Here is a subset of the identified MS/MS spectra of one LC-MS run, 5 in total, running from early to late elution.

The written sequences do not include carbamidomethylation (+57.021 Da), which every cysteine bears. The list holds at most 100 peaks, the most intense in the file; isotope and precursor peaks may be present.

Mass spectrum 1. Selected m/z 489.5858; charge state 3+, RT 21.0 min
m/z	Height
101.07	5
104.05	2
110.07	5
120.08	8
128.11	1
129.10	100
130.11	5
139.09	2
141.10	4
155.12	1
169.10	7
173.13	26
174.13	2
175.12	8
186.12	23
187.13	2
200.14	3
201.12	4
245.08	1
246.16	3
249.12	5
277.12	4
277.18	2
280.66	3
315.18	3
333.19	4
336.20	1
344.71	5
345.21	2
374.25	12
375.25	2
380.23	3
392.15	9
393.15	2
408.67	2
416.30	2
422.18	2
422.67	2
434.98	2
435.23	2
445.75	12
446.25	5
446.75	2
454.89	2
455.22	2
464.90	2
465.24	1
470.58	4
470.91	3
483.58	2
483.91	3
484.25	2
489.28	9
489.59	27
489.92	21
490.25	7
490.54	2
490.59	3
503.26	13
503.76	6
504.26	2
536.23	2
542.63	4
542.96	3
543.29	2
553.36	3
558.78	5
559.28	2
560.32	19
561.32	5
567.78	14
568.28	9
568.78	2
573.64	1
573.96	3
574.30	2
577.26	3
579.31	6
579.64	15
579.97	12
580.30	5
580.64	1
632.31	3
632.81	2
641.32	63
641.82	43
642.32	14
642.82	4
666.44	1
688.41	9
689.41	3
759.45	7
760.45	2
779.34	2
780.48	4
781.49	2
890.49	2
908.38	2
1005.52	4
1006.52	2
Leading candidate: GKFEDMAKADKAR
Certainty: confident, 99%
Precursor error: +0.6 ppm | Measured neutral mass: 1465.736 Da
Assignments:
ion	m/z
y1	175.12
y2	246.16
y3	374.25
y5	560.32
y5 2+	280.66
y6	688.41
y6 2+	344.71
y7	759.45
y7 2+	380.23
y8	890.49
y8 2+	445.75
y9	1005.52
y9 2+	503.26
y10 2+	567.78
y11 2+	641.32
y12 3+	470.58
b2	186.12
b3	333.19
b5	577.26
b7	779.34
y6-NH3 2+	336.20
y10-H2O 2+	558.78
y11-H2O 2+	632.31
b2-NH3	169.10
b3-H2O	315.18
prec-H2O 3+	483.58
prec-NH3 3+	483.91
prec 3+	489.59
int(AK)	200.14
int(ED)	245.08
int(FE-CO)	249.12
int(FE)	277.12
int(FED)	392.15
M immonium	104.05
F immonium	120.08
b2 iso1	187.13
y6 2+ iso1	345.21
y3 iso1	375.25
int(FED) iso1	393.15
y8 2+ iso1	446.25
y8 2+ iso2	446.75
y12 3+ iso1	470.91
prec-NH3 3+ iso1	484.25
prec 3+ iso1	489.92
prec 3+ iso2	490.25
prec 3+ iso3	490.59
y9 2+ iso1	503.76
y9 2+ iso2	504.26
y10-H2O 2+ iso1	559.28
y5 iso1	561.32
y10 2+ iso1	568.28
y10 2+ iso2	568.78
y11 2+ iso1	641.82
y11 2+ iso2	642.32
y11 2+ iso3	642.82
y6 iso1	689.41
y7 iso1	760.45
y9 iso1	1006.52
Apparently also in the isolation window: TVQGSGHQEHINIHKLR/4 at m/z 489.27, with b2 201.12, y3 416.30, y4 553.36, y5 666.44, y6 780.48

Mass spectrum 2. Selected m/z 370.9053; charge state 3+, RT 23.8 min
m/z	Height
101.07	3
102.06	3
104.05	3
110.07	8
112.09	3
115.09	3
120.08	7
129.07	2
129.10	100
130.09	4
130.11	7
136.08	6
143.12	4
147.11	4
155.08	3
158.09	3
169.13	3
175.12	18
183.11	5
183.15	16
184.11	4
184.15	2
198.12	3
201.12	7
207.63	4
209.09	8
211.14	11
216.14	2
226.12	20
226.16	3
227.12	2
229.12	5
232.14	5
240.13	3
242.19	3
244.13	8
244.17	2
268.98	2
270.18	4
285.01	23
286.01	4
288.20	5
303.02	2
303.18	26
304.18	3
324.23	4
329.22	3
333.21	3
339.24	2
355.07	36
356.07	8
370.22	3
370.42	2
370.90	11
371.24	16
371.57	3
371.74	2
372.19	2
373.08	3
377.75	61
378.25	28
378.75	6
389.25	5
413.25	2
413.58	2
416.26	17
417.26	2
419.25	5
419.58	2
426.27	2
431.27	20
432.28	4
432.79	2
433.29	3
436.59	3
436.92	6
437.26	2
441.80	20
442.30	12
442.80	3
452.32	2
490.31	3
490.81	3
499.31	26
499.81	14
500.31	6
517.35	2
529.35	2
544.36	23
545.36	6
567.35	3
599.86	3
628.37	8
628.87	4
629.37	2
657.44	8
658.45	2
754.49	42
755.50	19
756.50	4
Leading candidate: IDKPILKAGR
Certainty: confident, 99%
Precursor error: +1.8 ppm | Measured neutral mass: 1109.694 Da
Assignments:
ion	m/z
y1	175.12
y2	232.14
y3	303.18
y4	431.27
y4 2+	216.14
y5	544.36
y6	657.44
y6 2+	329.22
y7	754.49
y7 2+	377.75
y8 2+	441.80
y9 2+	499.31
y9 3+	333.21
b2	229.12
b5	567.35
y1-NH3	158.09
y4-NH3 2+	207.63
y8-NH3 2+	433.29
y9-H2O 2+	490.31
a2	201.12
prec 3+	370.90
int(AG-CO)	101.07
int(AG)	129.07
int(PI-CO)	183.15
int(PI)	211.14
int(KP)	226.16
int(LK)	242.19
int(DK)	244.13
int(PIL)	324.23
int(KPI)	339.24
int(KPIL)	452.32
R-NH3 immonium	112.09
int(PI-CO) iso1	184.15
y3 iso1	304.18
y7 2+ iso1	378.25
y7 2+ iso2	378.75
y4 iso1	432.28
y8 2+ iso1	442.30
y8 2+ iso2	442.80
y9-H2O 2+ iso1	490.81
y9 2+ iso1	499.81
y9 2+ iso2	500.31
y5 iso1	545.36
y6 iso1	658.45
y7 iso1	755.50
y7 iso2	756.50

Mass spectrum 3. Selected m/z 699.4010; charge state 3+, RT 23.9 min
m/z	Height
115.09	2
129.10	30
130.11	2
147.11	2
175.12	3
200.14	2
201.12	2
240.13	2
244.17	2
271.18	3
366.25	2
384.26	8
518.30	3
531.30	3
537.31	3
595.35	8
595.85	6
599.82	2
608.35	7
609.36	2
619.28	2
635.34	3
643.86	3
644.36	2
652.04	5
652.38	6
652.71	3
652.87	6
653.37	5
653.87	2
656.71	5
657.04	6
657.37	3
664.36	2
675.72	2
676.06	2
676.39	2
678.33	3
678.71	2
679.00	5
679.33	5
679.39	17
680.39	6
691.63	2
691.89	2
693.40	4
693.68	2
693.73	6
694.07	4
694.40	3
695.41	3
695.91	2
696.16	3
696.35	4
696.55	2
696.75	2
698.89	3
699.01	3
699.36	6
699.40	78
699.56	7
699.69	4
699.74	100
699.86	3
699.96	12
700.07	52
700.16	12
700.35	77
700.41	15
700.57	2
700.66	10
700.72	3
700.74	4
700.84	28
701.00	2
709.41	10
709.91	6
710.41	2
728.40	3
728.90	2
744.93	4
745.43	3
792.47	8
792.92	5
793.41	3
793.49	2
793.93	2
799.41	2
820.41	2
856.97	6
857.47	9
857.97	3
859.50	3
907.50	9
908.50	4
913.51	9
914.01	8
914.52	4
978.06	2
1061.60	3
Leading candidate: AAKLKEKYEKDIAAYRAK
Certainty: confident, 99%
Precursor error: +1.0 ppm | Measured neutral mass: 2095.181 Da
Assignments:
ion	m/z
y1	147.11
y4	537.31
y5	608.35
y6	679.39
y7	792.47
y8	907.50
y9 2+	518.30
y11 2+	664.36
y12 2+	728.40
y13 2+	792.92
y14 2+	856.97
y15 2+	913.51
y16 3+	652.04
y17 3+	675.72
b3	271.18
b4	384.26
b9	1061.60
b9 2+	531.30
b10 2+	595.35
b11 2+	652.87
b12 2+	709.41
b13 2+	744.93
y1-H2O	129.10
y2-H2O	200.14
y2-NH3	201.12
b4-H2O	366.25
b11-H2O 2+	643.86
a2	115.09
prec-H2O 3+	693.40
prec-NH3 3+	693.73
prec 3+	699.40
y1-H2O iso1	130.11
b10 2+ iso1	595.85
y5 iso1	609.36
b11-H2O 2+ iso1	644.36
y16 3+ iso1	652.38
y16 3+ iso2	652.71
b11 2+ iso1	653.37
b11 2+ iso2	653.87
y17 3+ iso1	676.06
y17 3+ iso2	676.39
y6 iso1	680.39
prec-NH3 3+ iso1	694.07
prec-NH3 3+ iso2	694.40
prec 3+ iso1	699.74
prec 3+ iso2	700.07
prec 3+ iso3	700.41
b12 2+ iso1	709.91
b12 2+ iso2	710.41
y12 2+ iso1	728.90
b13 2+ iso1	745.43
y14 2+ iso1	857.47
y14 2+ iso2	857.97
y8 iso1	908.50
y15 2+ iso1	914.01
y15 2+ iso2	914.52

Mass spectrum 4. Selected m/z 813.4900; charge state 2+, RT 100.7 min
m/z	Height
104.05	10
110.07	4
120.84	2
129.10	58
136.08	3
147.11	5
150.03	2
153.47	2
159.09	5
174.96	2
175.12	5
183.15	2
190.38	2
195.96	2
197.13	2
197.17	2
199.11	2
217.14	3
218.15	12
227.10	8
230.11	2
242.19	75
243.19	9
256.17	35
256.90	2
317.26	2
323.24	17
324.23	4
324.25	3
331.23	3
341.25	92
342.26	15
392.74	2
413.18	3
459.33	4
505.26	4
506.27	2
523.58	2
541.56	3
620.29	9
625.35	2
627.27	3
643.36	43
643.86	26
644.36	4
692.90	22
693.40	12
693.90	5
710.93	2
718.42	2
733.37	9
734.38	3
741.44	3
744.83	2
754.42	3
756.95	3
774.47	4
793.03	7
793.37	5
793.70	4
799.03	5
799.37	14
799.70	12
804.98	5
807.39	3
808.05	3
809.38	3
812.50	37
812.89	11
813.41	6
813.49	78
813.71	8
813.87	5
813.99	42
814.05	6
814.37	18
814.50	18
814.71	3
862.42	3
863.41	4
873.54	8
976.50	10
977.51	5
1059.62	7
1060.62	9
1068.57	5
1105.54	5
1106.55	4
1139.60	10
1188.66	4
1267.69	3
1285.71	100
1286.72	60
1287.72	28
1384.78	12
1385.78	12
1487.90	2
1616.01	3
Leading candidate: LKVPEWVDTVKLAK
Certainty: fairly confident, 90%
Precursor error: +6.3 ppm | Measured neutral mass: 1624.965 Da
Assignments:
ion	m/z
y1	147.11
y2	218.15
y3	331.23
y4	459.33
y7	774.47
y8	873.54
y9	1059.62
y10	1188.66
y11	1285.71
y11 2+	643.36
y12	1384.78
y12 2+	692.90
y13 2+	756.95
b2	242.19
b3	341.25
b9	1068.57
y1-H2O	129.10
y11-H2O	1267.69
b3-H2O	323.24
b3-NH3	324.23
prec-NH3 2+	804.98
int(VP)	197.13
int(PE-CO)	199.11
int(PE)	227.10
int(PEW)	413.18
int(PEWVD)	627.27
W immonium	159.09
b2 iso1	243.19
b3-H2O iso1	324.25
b3 iso1	342.26
y11 2+ iso1	643.86
y11 2+ iso2	644.36
y12 2+ iso1	693.40
y12 2+ iso2	693.90
y9 iso1	1060.62
y11 iso1	1286.72
y11 iso2	1287.72
y12 iso1	1385.78

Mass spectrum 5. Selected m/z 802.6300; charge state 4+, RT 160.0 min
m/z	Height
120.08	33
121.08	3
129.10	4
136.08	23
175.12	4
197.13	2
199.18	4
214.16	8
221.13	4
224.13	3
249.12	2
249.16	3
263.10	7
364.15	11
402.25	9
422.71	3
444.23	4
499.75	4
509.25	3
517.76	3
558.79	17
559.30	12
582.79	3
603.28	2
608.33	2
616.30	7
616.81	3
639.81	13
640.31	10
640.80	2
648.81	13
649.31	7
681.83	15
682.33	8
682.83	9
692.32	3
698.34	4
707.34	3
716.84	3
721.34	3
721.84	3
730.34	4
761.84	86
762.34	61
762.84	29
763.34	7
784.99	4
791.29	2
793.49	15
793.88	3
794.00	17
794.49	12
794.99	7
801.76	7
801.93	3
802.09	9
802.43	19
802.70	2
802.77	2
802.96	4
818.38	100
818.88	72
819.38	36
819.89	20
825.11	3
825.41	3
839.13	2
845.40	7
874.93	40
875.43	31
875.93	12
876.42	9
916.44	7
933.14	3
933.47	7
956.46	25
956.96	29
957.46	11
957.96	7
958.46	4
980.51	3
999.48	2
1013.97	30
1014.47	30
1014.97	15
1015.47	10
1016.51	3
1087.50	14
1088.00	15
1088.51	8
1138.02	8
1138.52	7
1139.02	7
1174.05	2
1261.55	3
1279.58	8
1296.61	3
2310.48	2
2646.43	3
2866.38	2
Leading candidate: QITKEDFATFDYILCMDESNLRDLNR
Certainty: confident, 99%
Precursor error: -3.2 ppm | Measured neutral mass: 3206.491 Da
Assignments:
ion	m/z
y1	175.12
y3	402.25
y9 2+	558.79
y10 2+	616.30
y11 2+	681.83
y12 2+	761.84
y13 2+	818.38
y14 2+	874.93
y15 2+	956.46
y16 2+	1013.97
y17 2+	1087.50
y18 2+	1138.02
b8	933.47
b9 2+	517.76
b11	1296.61
b11 2+	648.81
b12 2+	730.34
b6-NH3	698.34
b7-NH3	845.40
b7-H2O 2+	422.71
b8-NH3	916.44
b9-H2O	1016.51
b9-NH3 2+	509.25
b11-NH3	1279.58
b11-H2O 2+	639.81
b12-H2O 2+	721.34
a2	214.16
int(TF-CO)	221.13
int(TF)	249.12
int(DF)	263.10
int(TFD)	364.15
F immonium	120.08
Y immonium	136.08
F immonium iso1	121.08
y9 2+ iso1	559.30
y10 2+ iso1	616.81
b11-H2O 2+ iso1	640.31
b11-H2O 2+ iso2	640.80
b11 2+ iso1	649.31
y11 2+ iso1	682.33
y11 2+ iso2	682.83
b12-H2O 2+ iso1	721.84
y12 2+ iso1	762.34
y12 2+ iso2	762.84
y12 2+ iso3	763.34
y13 2+ iso1	818.88
y13 2+ iso2	819.38
y13 2+ iso3	819.89
y14 2+ iso1	875.43
y14 2+ iso2	875.93
y14 2+ iso3	876.42
y15 2+ iso1	956.96
y15 2+ iso2	957.46
y15 2+ iso3	957.96
y16 2+ iso1	1014.47
y16 2+ iso2	1014.97
y16 2+ iso3	1015.47
y17 2+ iso1	1088.00
y17 2+ iso2	1088.51
y18 2+ iso1	1138.52
y18 2+ iso2	1139.02

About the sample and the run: The sample was sourced from Homo sapiens. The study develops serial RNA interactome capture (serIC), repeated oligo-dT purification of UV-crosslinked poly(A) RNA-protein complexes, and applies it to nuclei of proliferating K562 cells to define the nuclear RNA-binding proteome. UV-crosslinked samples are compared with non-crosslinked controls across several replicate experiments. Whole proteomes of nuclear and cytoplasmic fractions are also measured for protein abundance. Sample conditions: strain: K562; material: cytoplasmic fraction; extract: total protein; method: nanoLC-MS/MS Q Exactive Plus, data-dependent; fraction: unfractionated. Digested with trypsin. Fragmentation used: HCD.